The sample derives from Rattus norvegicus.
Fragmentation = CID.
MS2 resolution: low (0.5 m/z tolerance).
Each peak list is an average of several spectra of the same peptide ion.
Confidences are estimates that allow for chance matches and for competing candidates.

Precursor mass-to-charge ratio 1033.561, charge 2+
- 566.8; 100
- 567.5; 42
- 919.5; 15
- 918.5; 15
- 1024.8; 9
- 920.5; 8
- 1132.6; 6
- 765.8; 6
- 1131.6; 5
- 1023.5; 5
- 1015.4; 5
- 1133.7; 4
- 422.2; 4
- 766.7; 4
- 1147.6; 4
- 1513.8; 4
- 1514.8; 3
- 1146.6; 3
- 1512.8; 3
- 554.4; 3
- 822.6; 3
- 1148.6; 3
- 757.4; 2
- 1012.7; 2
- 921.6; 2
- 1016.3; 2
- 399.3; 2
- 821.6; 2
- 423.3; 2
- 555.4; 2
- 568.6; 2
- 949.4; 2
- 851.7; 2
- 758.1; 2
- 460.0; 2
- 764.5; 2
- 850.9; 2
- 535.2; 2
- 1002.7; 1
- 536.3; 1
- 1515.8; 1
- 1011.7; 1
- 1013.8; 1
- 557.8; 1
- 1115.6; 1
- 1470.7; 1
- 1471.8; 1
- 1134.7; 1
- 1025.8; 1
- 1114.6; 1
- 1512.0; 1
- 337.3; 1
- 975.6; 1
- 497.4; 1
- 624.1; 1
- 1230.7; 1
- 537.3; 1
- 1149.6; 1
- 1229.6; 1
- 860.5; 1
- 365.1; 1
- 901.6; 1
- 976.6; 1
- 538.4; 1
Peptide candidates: {"EGPVGLPGIDGRPGPIGPAGPR": "very likely, 90%"}
Modifications: none | Elemental formula: C91H148N28O27 | Matched intensity: 46% | Backbone bonds with an ion: 4 of 21 | Source protein: Collagen alpha-2(I) chain (Col1a2, P02466) | Location: 471-492 | Species: Rattus norvegicus | Order not fixed by the main ion series: E1-L6, P7-D10, G11-R12, P13-I16, G17-R22
Peak assignments:
- 566.8; 100 <y(12)^2>
- 567.5; 42 <unknown>
- 919.5; 15 <unknown>
- 918.5; 15 <y(10)>
- 1024.8; 9 <precursor-H2O^2>
- 920.5; 8 <unknown>
- 1132.6; 6 <unknown>
- 765.8; 6 <unknown>
- 1131.6; 5 <unknown>
- 1023.5; 5 <unknown>
- 1015.4; 5 <unknown>
- 1133.7; 4 <unknown>
- 422.2; 4 <b(5)-H2O>
- 766.7; 4 <unknown>
- 1147.6; 4 <unknown>
- 1513.8; 4 <y(16)>
- 1514.8; 3 <y(16) 13C>
- 1146.6; 3 <unknown>
- 1512.8; 3 <b(16)>
- 554.4; 3 <y(6)>
- 822.6; 3 <unknown>
- 1148.6; 3 <b(12)>
- 757.4; 2 <unknown>
- 1012.7; 2 <unknown>
- 921.6; 2 <unknown>
- 1016.3; 2 <unknown>
- 399.3; 2 <unknown>
- 821.6; 2 <unknown>
- 423.3; 2 <unknown>
- 555.4; 2 <unknown>
- 568.6; 2 <unknown>
- 949.4; 2 <unknown>
- 851.7; 2 <unknown>
- 758.1; 2 <unknown>
- 460.0; 2 <unknown>
- 764.5; 2 <unknown>
- 850.9; 2 <unknown>
- 535.2; 2 <unknown>
- 1002.7; 1 <unknown>
- 536.3; 1 <unknown>
- 1515.8; 1 <unknown>
- 1011.7; 1 <unknown>
- 1013.8; 1 <unknown>
- 557.8; 1 <unknown>
- 1115.6; 1 <unknown>
- 1470.7; 1 <unknown>
- 1471.8; 1 <unknown>
- 1134.7; 1 <unknown>
- 1025.8; 1 <unknown>
- 1114.6; 1 <unknown>
- 1512.0; 1 <unknown>
- 337.3; 1 <unknown>
- 975.6; 1 <unknown>
- 497.4; 1 <unknown>
- 624.1; 1 <unknown>
- 1230.7; 1 <unknown>
- 537.3; 1 <unknown>
- 1149.6; 1 <b(12) 13C>
- 1229.6; 1 <unknown>
- 860.5; 1 <unknown>
- 365.1; 1 <unknown>
- 901.6; 1 <unknown>
- 976.6; 1 <unknown>
- 538.4; 1 <unknown>